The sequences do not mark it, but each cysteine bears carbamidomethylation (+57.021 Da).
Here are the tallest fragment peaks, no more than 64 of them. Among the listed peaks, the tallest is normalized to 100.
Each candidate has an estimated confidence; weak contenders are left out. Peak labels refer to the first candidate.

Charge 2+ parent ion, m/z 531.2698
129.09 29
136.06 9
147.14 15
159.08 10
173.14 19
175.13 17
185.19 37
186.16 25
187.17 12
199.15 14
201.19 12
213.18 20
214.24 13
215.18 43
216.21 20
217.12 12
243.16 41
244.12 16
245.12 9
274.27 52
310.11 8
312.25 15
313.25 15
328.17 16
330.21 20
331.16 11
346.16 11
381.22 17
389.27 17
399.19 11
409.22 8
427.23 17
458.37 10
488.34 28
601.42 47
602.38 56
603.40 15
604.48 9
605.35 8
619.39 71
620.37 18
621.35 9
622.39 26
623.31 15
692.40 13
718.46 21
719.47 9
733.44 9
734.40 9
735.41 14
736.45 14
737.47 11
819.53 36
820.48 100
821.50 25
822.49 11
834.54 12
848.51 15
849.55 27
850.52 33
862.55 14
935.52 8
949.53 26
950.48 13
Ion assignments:
175.13: y(1)+
601.42: y(5)+
819.53: y(7)+
243.16: b(2)+
330.21: b(3)+
312.25: b(3)-H2O+
215.18: a(2)+
Candidates:
1. IESMPSIER, probability 0.90
Modified residues: none
Error: +2.6 ppm
Bond coverage: 4 of 8
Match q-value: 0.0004
Protein: Delta-aminolevulinic acid dehydratase (Nmar_0509, A9A1Z2)
Protein's organism: Nitrosopumilus maritimus
Order not shown by the fragments: I1-E2, P5-E8

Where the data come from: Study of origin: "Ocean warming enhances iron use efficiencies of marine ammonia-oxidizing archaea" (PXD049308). Species: Nitrosopumilus maritimus SCM1. Sample details: strain: SCM1; material: whole cells; medium: trace metal clean medium with 1 mM ammonia. The peptides come from proteins digested with trypsin. For these measurements the instrument was Orbitrap Fusion. Fragment tolerance: 0.5 m/z.